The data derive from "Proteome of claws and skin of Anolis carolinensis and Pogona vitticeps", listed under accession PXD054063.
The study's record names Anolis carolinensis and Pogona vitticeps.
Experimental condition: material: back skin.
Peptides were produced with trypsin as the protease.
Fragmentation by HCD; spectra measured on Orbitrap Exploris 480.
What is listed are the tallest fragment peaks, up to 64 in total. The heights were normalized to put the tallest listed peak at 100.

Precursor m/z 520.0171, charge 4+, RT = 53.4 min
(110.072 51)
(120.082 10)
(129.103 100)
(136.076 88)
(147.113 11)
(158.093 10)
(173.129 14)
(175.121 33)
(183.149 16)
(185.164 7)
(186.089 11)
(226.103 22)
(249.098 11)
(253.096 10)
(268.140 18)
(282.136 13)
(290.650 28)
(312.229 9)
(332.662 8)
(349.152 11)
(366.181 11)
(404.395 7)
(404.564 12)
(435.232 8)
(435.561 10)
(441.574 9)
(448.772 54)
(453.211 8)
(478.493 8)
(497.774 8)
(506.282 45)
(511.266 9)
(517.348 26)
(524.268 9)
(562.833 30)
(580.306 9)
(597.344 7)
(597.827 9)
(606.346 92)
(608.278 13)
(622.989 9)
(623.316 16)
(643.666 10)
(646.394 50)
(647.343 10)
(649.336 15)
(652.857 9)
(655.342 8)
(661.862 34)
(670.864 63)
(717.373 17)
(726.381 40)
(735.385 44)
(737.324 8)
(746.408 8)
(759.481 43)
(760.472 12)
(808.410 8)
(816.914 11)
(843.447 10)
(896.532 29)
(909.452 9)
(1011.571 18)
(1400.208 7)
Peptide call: MKNAYEESLDHLETLKR (prob. 0.99)
Calculated mass: 2076.0310 Da; Intensity explained: 67%; Bonds covered: 13 of 16; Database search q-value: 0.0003; Neutral mass: 2076.039 Da; Order not shown by the fragments: N3-A4, T14-K16
Ion assignments:
- immonium H, 110.072
- immonium Y, 136.076
- y1-NH3, 158.093
- y1, 175.121
- NA internal, 186.089
- DH internal, 253.096
- NAY internal, 349.152
- LDH internal, 366.181
- y10+++, 404.564
- y7++, 448.772
- SLDH internal, 453.211
- y8-NH3++, 497.774
- y8++, 506.282
- y4, 517.348
- y9++, 562.833
- y10-H2O++, 597.344
- y10-NH3++, 597.827
- y10++, 606.346
- b5, 608.278
- y5, 646.394
- y16+++, 649.336
- y11-H2O++, 661.862
- y11++, 670.864
- y12-H2O++, 726.381
- y12++, 735.385
- b6, 737.324
- y6, 759.481
- y13-NH3++, 808.410
- y13++, 816.914
- y7, 896.532
- y15++, 909.452
- y8, 1011.571